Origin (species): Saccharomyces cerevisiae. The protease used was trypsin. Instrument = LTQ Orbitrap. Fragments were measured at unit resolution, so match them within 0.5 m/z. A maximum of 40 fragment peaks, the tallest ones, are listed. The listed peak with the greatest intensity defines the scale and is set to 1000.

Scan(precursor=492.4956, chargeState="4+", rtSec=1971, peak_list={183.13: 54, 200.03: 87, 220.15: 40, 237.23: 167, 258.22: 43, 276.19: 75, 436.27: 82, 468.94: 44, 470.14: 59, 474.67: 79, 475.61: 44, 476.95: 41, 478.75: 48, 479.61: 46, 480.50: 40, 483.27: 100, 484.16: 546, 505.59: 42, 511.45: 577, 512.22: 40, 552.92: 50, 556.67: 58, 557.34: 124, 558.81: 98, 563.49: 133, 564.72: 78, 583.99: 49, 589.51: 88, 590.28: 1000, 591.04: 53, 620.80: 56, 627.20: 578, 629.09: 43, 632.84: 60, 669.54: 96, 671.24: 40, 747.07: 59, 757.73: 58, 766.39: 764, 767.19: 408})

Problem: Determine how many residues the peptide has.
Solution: Residues: 17.

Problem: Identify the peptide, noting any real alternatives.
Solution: AQVHPPPDSTLFHEEEK(+6.02) (99%)

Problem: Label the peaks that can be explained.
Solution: 620.80 (y10^2) | 669.54 (y11^2) | 766.39 (y13^2) | 511.45 (y13^3) | 590.28 (y15^3) | 200.03 (b2) | 436.27 (b4) | 183.13 (b2-NH3) | 563.49 (y9^2 or b11-H2O^2)

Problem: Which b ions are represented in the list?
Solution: b2 and b4.